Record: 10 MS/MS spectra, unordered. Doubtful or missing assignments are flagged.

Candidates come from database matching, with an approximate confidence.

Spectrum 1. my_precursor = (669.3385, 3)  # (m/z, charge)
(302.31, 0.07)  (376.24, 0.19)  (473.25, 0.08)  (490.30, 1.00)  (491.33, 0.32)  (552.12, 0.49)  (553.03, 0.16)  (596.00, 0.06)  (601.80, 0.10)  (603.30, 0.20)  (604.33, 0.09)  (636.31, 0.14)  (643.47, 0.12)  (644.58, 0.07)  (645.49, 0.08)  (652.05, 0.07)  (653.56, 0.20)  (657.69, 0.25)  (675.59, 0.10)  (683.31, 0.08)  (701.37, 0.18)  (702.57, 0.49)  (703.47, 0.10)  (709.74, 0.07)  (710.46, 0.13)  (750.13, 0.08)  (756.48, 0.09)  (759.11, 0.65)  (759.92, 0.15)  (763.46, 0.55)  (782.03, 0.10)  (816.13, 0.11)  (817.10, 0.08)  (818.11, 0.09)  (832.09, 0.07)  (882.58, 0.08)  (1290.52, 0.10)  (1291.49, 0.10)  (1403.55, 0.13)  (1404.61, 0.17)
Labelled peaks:
y1 376.24
y2 490.30
y3 603.30
y3^2 302.31
y7^2 552.12
y8^2 596.00
y9^2 653.56
y10^2 709.74
y12^2 818.11
y13^2 882.58
b6 701.37
b11 1290.52
b12 1403.55
b12^2 702.57
b13^2 759.11
b14^2 816.13
y2-NH3 473.25
b6-H2O 683.31
y2 13C 491.33
y3 13C 604.33
Candidate: EIESEIDSEEELINK(+229.16)
Confidence: 99%
Not ruled out: none close

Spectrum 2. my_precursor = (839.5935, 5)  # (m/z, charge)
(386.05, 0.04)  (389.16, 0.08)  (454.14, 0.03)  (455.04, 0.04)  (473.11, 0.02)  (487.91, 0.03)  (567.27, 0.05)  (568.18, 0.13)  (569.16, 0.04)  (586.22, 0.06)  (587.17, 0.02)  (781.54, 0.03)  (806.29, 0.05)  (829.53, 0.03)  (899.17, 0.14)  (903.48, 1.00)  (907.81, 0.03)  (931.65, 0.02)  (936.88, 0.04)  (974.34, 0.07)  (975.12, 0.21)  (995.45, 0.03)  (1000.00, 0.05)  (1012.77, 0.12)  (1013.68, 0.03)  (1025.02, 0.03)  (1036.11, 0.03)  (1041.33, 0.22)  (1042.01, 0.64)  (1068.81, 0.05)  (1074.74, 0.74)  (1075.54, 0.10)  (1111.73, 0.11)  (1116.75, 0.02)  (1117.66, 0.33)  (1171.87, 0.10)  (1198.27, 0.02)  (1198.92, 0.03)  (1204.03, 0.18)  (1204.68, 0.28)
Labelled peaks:
b6 586.22
b10 1041.33
b5-H2O 454.14
b6-H2O 568.18
b6 13C 587.17
Candidate: AASIENVLQDSSPEHC(+57.02)GRGPPADIYLPALGPDSC(+57.02)SVGIDE
Confidence: 60%
Not ruled out: none close

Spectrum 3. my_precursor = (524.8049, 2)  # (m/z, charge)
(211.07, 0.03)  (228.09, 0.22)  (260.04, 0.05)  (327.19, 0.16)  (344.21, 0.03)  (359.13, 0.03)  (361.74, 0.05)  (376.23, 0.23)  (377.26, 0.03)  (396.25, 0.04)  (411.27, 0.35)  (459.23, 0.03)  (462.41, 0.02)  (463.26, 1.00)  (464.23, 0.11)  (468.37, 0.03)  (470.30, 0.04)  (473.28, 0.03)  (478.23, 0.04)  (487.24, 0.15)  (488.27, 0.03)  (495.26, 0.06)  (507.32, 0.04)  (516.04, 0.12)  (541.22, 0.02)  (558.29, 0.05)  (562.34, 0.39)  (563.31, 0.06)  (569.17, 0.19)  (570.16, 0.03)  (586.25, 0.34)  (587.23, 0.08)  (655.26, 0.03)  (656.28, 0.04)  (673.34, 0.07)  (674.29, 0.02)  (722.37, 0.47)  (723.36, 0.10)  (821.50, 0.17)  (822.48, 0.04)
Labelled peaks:
y1 376.23
y2 463.26
y3 562.34
y4 722.37
y4^2 361.74
y5 821.50
y5^2 411.27
y6^2 468.37
b2 228.09
b3 327.19
b4 487.24
b5 586.25
b6 673.34
y1-NH3 359.13
b2-NH3 211.07
b4-NH3 470.30
b5-NH3 569.17
b6-H2O 655.26
b6-NH3 656.28
a5 558.29
p-H2O^2 516.04
y1 13C 377.26
y2 13C 464.23
b4 13C 488.27
y3 13C 563.31
b5-NH3 13C 570.16
b5 13C 587.23
b6 13C 674.29
y4 13C 723.36
y5 13C 822.48
Candidate: LNVC(+57.02)VSK(+229.16)
Confidence: 99%
Not ruled out: none close

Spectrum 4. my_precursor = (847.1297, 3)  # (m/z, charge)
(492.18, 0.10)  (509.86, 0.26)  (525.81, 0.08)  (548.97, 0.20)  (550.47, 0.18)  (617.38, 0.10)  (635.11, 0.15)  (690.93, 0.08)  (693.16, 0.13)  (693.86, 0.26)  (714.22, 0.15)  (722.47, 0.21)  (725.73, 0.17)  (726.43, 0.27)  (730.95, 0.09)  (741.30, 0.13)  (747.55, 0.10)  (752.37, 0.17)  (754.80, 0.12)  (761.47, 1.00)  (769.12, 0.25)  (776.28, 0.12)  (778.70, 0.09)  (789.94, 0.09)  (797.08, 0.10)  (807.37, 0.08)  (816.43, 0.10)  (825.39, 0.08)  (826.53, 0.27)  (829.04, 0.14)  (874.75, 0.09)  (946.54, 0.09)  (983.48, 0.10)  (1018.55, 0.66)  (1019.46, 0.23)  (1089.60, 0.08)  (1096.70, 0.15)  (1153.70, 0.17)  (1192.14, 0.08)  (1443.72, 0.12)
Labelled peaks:
y9 1018.55
y9^2 509.86
y10 1089.60
y13^2 693.86
y14 1443.72
y14^2 722.47
b8 983.48
b9 1096.70
b9^2 548.97
b10 1153.70
b13^2 725.73
b14^2 761.47
b18^2 946.54
y7-H2O 816.43
y16-H2O^2 826.53
y9 13C 1019.46
Candidate: K(+229.16)ASAEGPLLGPEAAPSGEGAGSK(+229.16)
Confidence: 85%
Not ruled out: none close

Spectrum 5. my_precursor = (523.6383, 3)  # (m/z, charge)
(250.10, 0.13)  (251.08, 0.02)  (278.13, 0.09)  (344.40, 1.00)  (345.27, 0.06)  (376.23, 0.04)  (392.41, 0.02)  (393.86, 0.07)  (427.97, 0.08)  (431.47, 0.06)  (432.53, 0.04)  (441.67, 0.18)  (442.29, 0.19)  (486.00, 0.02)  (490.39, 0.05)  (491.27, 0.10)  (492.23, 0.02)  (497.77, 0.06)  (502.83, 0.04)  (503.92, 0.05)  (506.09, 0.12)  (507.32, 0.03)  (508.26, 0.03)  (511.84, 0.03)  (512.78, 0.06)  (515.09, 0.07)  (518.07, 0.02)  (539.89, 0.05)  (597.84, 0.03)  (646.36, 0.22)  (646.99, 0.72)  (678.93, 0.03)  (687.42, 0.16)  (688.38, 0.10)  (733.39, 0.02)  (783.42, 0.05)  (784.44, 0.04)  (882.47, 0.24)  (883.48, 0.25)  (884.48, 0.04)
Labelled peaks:
y1 376.23
y2 491.27
y4 687.42
y4^2 344.40
y5^2 393.86
b8 783.42
b8^2 392.41
b9 882.47
b9^2 441.67
b11^2 539.89
y2 13C 492.23
Candidate: TFHGAGLVVPVDK(+229.16)
Confidence: 70%
Not ruled out: none close

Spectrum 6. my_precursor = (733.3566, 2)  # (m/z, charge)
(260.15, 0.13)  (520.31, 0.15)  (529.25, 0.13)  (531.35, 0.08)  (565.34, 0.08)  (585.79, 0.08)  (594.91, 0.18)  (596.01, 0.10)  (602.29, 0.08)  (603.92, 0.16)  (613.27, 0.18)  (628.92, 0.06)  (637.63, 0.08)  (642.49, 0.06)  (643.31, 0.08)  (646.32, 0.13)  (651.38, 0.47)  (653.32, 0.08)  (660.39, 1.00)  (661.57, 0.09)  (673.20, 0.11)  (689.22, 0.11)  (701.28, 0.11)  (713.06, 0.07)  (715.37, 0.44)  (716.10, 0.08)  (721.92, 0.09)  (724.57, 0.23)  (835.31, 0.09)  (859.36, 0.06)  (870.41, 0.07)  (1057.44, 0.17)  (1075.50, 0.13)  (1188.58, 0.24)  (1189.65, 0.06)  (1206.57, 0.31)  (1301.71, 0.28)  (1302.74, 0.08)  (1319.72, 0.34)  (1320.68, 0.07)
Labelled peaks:
y2 260.15
y4 520.31
b5 859.36
b7 1075.50
b8 1206.57
b8^2 603.92
b9 1319.72
b9^2 660.39
y7-H2O^2 531.35
b7-H2O 1057.44
b8-H2O 1188.58
b9-H2O 1301.71
b9-H2O^2 651.38
p-H2O^2 724.57
b9 13C 1320.68
Candidate: EQEK(+229.16)DSEMLQ
Confidence: 99%
Not ruled out: none close

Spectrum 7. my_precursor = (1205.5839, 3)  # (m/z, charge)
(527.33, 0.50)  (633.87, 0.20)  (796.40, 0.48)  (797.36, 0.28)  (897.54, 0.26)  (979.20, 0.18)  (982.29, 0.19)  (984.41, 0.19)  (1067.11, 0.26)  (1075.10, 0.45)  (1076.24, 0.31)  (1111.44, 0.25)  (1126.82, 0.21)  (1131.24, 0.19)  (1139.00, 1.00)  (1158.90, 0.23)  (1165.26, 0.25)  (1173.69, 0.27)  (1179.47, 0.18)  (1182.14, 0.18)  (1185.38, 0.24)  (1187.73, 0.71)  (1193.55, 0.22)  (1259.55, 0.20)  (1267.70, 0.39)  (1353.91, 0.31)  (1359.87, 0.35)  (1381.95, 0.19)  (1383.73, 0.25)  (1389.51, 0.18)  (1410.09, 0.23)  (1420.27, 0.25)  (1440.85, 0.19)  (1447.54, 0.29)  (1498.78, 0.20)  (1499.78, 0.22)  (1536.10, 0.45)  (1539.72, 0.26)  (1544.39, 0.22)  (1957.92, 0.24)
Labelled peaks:
y8 796.40
y9 897.54
y10 984.41
y13^2 633.87
y22^2 1158.90
y23^2 1187.73
y27^2 1381.95
b9 1111.44
b17^2 979.20
b25^2 1410.09
y5 or b3 527.33
b13 or b27-H2O^2 1499.78
y30^2 or b28^2 1544.39
y8 13C 797.36
Candidate: (+229.16)-EAPPVEGDSEGAMWTAVFDEPANSTPTAPGVVR isolated at M+1
Confidence: 80%
Not ruled out: (+229.16)-EAPPVEGDSEGAMWTAVFDEPAN(+0.98)STPTAPGVVR - 10%

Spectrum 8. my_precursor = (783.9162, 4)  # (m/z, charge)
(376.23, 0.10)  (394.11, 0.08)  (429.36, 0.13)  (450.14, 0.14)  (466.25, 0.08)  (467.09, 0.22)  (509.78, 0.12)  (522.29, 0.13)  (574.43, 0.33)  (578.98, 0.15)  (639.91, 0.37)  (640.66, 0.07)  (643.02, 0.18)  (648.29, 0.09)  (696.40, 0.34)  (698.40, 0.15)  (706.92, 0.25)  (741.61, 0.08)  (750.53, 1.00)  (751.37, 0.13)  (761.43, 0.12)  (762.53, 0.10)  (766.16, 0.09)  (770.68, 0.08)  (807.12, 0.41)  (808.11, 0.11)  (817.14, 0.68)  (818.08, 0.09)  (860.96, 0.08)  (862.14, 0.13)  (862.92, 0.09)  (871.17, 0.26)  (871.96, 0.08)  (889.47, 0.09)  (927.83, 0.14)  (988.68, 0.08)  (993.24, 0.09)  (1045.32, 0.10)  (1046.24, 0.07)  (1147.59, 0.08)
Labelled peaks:
y1 376.23
y4 770.68
y5^2 429.36
y7^2 522.29
y8^2 578.98
y9^2 643.02
y10^2 706.92
y11^2 750.53
y12^2 807.12
y13^2 871.17
y14^2 927.83
y15^2 993.24
b4 648.29
b5 761.43
b6 889.47
b8 1147.59
b8^2 574.43
b9^2 639.91
b10^2 696.40
b12^2 817.14
b13^2 860.96
b15^2 988.68
b16^2 1045.32
y11-H2O^2 741.61
y13-H2O^2 862.14
Candidate: (+229.16)-ALYALQEEMLQLSQQLDASEQHK(+229.16) isolated at M+1
Confidence: 98%
Not ruled out: none close

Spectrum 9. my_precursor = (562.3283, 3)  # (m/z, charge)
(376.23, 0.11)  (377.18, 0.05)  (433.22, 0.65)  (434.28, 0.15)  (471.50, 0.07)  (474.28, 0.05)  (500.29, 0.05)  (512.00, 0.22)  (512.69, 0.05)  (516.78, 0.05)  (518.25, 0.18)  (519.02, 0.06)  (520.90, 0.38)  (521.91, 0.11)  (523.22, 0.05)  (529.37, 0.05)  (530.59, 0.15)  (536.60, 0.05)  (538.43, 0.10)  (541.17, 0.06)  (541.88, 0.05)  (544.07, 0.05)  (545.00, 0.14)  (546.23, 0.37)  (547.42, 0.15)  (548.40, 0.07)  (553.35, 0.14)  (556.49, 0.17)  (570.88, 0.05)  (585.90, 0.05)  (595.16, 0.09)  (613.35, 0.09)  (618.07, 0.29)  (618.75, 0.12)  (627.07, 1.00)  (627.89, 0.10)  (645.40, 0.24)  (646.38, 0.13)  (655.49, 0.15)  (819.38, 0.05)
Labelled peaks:
y1 376.23
y2 433.22
y3 546.23
y4 645.40
b7^2 520.90
b9^2 627.07
b10^2 655.49
y3-NH3 529.37
p-H2O^3 556.49
y2 13C 434.28
y3 13C 547.42
y4 13C 646.38
Candidate: YK(+229.16)DM(+15.99)GTVVLGK(+229.16)
Confidence: 95%
Not ruled out: none close

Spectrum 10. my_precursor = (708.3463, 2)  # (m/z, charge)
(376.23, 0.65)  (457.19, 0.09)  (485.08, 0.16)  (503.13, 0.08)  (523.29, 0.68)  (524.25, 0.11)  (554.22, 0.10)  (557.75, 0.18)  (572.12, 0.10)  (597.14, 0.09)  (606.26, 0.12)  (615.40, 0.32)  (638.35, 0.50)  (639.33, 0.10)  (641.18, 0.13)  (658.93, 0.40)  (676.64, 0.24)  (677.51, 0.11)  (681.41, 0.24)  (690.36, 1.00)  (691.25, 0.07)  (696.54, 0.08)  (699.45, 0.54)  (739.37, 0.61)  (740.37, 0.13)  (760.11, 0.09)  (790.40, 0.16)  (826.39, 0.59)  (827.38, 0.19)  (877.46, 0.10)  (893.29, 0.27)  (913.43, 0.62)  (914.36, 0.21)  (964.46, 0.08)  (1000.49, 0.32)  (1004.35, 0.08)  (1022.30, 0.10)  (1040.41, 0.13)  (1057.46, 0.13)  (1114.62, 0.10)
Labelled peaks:
y1 376.23
y2 523.29
y3 638.35
y4 739.37
y5 826.39
y6 913.43
y6^2 457.19
y7 1000.49
y8 1057.46
y9 1114.62
y9^2 557.75
y10^2 615.40
y11^2 658.93
b6 503.13
b10 893.29
b11 1040.41
y10-H2O^2 606.26
b6-H2O 485.08
b7-H2O 572.12
b11-H2O 1022.30
p-H2O^2 699.45
y2 13C 524.25
y3 13C 639.33
y4 13C 740.37
y5 13C 827.38
y6 13C 914.36
Candidate: VSDGGSSSTDFK(+229.16)
Confidence: 99%
Not ruled out: none close

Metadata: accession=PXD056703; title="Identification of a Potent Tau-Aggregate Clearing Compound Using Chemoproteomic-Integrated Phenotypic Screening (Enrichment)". Organism: Homo sapiens. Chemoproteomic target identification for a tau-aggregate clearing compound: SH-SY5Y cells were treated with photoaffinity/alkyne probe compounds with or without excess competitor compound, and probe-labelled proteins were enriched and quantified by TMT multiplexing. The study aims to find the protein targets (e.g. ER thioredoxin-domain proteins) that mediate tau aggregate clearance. The sample: strain: SH-SY5Y; material: cell lysate; extract: streptavidin enrichment of probe-labelled proteins. Peptides were generated by digestion with trypsin. Spectra were recorded on Orbitrap Fusion Lumos using CID fragmentation. The fragment scans are low resolution (about ±0.5 m/z).